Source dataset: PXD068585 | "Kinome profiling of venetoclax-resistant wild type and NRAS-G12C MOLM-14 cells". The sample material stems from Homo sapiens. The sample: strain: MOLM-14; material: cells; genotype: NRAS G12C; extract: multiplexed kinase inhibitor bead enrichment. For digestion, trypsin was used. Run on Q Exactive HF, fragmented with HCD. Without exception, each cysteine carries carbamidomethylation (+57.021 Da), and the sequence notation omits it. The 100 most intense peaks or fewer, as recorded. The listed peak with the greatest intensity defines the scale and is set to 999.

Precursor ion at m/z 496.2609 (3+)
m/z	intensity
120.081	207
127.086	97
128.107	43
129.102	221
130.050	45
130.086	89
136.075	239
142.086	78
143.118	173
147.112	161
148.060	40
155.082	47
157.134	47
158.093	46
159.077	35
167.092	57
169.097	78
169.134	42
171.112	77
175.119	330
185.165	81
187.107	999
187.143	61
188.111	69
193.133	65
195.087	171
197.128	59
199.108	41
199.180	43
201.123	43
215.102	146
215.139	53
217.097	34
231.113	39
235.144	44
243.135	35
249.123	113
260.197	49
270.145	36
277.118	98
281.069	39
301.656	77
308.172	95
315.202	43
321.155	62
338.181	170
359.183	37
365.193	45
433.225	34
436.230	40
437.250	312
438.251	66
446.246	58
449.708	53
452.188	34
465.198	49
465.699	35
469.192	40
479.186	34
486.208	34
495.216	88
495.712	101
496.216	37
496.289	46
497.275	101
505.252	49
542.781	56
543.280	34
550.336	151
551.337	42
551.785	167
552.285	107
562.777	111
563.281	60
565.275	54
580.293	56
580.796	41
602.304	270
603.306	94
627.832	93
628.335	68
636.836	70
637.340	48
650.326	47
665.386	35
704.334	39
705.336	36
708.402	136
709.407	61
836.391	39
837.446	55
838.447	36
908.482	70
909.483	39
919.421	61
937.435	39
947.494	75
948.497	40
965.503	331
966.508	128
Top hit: DVLGHGAEGTIVYR, firm, 99%
Modifications: none
Chemical formula: C65H103N19O21
Theoretical neutral mass: 1485.7576 Da
Precursor mass error: +2.2 ppm
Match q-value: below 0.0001
Measured neutral mass: 1485.761 Da
Annotated peaks: 187.11 [a2], 965.50 [y9], 175.12 [y1], 437.25 [y3], 136.08 [imm(Y)], 143.12 [internal-LG-CO], 195.09 [internal-GH], 338.18 [y2], 551.79 [y10 2+], 550.34 [y4], 215.10 [b2], 708.40 [y6], 966.51 [y9 isotope], 552.29 [y10 2+ isotope], 308.17 [internal-LGH], 627.83 [y12-H2O 2+], 171.11 [internal-LG], 947.49 [y9-H2O], 908.48 [y8], 636.84 [y12 2+], 188.11 [a2 isotope], 628.34 [y12-H2O 2+ isotope], 438.25 [y3 isotope], 321.16 [y2-NH3], 919.42 [b10-H2O], 187.14 [internal-TI-CO], 709.41 [y6 isotope], 197.13 [internal-TI-H2O], 167.09 [internal-GH-CO], 580.29 [y11 2+], 542.78 [y10-H2O 2+], 837.45 [y7], 215.14 [internal-TI], 637.34 [y12 2+ isotope], 650.33 [b7], 158.09 [y1-NH3], 365.19 [internal-LGHG], 551.34 [y4 isotope], 580.80 [y11 2+ isotope], 948.50 [y9-H2O isotope], 937.44 [b10], 909.48 [y8 isotope], 836.39 [b9], 838.45 [y7 isotope], 159.08 [internal-GT], 543.28 [y10-H2O 2+ isotope]